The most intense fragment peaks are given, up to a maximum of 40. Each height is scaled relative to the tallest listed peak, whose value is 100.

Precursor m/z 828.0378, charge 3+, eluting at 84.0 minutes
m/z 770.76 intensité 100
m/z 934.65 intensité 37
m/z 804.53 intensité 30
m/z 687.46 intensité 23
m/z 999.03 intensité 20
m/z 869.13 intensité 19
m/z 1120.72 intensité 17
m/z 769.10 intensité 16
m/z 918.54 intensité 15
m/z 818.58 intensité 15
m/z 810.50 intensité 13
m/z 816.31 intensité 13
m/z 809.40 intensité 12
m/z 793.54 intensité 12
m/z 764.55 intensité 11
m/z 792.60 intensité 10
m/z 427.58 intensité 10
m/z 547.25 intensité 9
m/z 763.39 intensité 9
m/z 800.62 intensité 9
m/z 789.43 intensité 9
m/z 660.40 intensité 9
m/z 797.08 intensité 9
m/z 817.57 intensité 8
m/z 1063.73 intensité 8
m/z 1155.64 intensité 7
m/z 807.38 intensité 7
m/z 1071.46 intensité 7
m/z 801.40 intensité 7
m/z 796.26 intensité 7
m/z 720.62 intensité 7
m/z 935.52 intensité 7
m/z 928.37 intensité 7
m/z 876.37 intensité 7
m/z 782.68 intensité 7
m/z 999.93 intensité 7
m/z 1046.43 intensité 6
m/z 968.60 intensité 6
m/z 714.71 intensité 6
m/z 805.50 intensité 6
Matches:
- ELNEEMEAYKAQQEELDEQR	high, 99%
Formula: C102H160N28O42S | Precursor error: -2.0 ppm | Share of listed intensity explained: 42% | Bond coverage: 13 of 19 | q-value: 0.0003 | Measured neutral mass: 2481.092 Da
Interpreted peaks: 934.65 y15(2+) | 804.53 y13(2+) | 687.46 y11(2+) | 999.03 y16(2+) | 869.13 y14(2+) | 1120.72 y18(2+) | 769.10 y12(2+) | 918.54 y7 | 547.25 y4 | 789.43 y6 | 660.40 y5 | 1063.73 y17(2+) | 928.37 b8-H2O | 1046.43 y8 | 968.60 b16(2+)

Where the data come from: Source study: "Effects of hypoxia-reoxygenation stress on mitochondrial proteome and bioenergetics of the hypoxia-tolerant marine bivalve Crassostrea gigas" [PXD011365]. This one is from Magallana gigas. Protein digestion was performed with trypsin. The fragments were produced by CID. Fragment m/z values are accurate only to about 0.5.